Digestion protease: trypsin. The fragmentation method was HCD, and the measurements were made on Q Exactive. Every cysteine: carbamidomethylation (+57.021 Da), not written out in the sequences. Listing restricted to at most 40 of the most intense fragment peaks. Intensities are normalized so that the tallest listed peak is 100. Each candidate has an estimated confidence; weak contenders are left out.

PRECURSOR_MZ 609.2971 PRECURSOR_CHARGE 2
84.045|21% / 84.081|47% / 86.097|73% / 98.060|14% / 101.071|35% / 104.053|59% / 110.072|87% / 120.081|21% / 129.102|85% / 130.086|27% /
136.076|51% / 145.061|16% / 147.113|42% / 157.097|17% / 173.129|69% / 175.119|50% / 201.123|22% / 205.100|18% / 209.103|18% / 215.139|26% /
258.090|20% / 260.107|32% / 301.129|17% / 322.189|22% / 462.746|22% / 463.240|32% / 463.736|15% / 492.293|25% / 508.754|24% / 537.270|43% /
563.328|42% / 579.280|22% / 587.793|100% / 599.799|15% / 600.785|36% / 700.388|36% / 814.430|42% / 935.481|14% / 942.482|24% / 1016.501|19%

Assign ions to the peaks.
84.045 (Imm-Q-NH3) | 101.071 (Imm-Q) | 104.053 (Imm-M) | 110.072 (Imm-H) | 120.081 (Imm-F) | 145.061 (b1) | 175.119 (y1) | 258.090 (b2-H2O) | 322.189 (y2) | 463.240 (y8-NH3++) | 492.293 (y4) | 537.270 (y9++) | 563.328 (y5) | 600.785 (parent-NH3++) | 700.388 (y6) | 814.430 (y7) | 942.482 (y8)

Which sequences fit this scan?
(+43.01)-TMQNHAAVFR
ID confidence: fairly confident

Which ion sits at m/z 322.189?
m/z 322.189 is labelled y2, which refers to the last 2 residues (FR), charge 1+.